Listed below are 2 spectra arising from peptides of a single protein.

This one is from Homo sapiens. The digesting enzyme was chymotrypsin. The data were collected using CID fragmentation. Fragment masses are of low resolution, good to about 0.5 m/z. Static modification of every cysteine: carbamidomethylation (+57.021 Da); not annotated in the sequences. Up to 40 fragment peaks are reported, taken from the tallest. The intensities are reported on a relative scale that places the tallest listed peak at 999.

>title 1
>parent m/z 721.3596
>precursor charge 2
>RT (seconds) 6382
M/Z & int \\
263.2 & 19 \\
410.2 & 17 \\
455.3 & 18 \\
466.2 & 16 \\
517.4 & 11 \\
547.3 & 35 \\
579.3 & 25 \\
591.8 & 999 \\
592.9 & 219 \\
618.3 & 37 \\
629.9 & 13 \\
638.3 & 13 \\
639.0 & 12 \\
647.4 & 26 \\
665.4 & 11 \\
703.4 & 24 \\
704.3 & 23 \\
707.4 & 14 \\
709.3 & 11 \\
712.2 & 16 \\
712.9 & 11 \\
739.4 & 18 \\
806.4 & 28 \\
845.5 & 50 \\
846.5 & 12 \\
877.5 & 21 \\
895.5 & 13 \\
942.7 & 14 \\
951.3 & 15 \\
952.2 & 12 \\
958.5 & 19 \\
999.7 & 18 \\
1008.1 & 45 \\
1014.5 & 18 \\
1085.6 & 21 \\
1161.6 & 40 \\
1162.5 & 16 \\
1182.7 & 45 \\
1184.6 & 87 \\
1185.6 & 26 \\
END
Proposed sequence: EQPEIQVAHFPF [99%]
Assignments: 263.2 -> y2; 410.2 -> y3; 547.3 -> y4; 579.3 -> b5-H2O; 618.3 -> y5; 806.4 -> b7-H2O; 845.5 -> y7; 846.5 -> y7 M+1; 877.5 -> b8-H2O; 895.5 -> b8; 1161.6 -> b10-H2O; 1184.6 -> y10; 1185.6 -> y10 M+1

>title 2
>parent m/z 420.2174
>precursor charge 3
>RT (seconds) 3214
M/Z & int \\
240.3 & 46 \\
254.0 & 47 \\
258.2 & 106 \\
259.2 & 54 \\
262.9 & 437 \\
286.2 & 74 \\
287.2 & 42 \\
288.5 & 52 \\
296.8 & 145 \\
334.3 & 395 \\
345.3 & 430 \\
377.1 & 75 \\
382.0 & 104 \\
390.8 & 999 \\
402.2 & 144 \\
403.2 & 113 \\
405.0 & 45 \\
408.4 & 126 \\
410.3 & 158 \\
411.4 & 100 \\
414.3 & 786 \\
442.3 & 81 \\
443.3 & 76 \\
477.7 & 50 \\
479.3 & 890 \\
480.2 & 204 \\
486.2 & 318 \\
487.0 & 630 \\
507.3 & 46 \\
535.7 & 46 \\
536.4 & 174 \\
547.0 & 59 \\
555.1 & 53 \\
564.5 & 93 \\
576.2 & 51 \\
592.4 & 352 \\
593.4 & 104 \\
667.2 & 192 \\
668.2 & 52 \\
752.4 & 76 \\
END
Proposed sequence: HAGSGPCLPHLL [99%]
Assignments: 240.3 -> y4^2+; 254.0 -> b6^2+; 296.8 -> y5^2+; 334.3 -> b7^2+; 390.8 -> b8^2+; 410.3 -> b5; 414.3 -> parent-H2O^3+; 479.3 -> y4; 480.2 -> y4 M+1; 507.3 -> b6; 564.5 -> b11^2+; 592.4 -> y5; 593.4 -> y5 M+1; 667.2 -> b7; 668.2 -> b7 M+1; 752.4 -> y6

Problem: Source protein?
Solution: Alpha-2-antiplasmin (SERPINF2, P08697).

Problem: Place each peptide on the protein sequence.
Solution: HAGSGPCLPHLL (137-148), EQPEIQVAHFPF (281-292).

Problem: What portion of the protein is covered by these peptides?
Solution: The protein has 491 residues and they cover 24 of them (5%).